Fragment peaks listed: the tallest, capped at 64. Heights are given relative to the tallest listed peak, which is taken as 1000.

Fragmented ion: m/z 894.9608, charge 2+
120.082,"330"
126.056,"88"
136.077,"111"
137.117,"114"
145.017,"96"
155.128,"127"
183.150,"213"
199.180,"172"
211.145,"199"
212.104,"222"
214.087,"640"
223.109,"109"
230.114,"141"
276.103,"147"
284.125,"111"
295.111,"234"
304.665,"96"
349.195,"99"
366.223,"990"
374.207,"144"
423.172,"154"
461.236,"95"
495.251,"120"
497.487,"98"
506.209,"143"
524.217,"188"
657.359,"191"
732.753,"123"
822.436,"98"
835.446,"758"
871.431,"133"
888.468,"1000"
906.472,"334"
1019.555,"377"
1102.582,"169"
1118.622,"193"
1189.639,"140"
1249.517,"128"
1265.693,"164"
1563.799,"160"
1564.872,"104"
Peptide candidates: {"FM[Oxidation]QTFVLAPEGSVPNK[Label:13C(6)15N(2)]": "99%"}
Mods: oxidation on M2 and a heavy SILAC label on K16 | Mass error: +3.5 ppm | Organism: Homo sapiens | Precursor neutral mass: 1787.907 Da | Order not fixed by the main ion series: F1-M2, P9-V13, P14-N15
Annotation:
120.082 → immonium F
137.117 → y1-H2O
155.128 → y1
212.104 → internal-PN
230.114 → internal-QT
276.103 → internal-M[Oxidation]Q
284.125 → internal-PEG
295.111 → b2
349.195 → y3-NH3
366.223 → y3
423.172 → b3
506.209 → b4-H2O
524.217 → b4
835.446 → y8
888.468 → y9-H2O
906.472 → y9
1019.555 → y10
1118.622 → y11
1265.693 → y12

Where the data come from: Source species: Homo sapiens. Sample details: strain: SNU-16; material: cells; health: stomach cancer; fraction: fraction 6. Protein cleavage by trypsin. Measured on Q Exactive (HCD).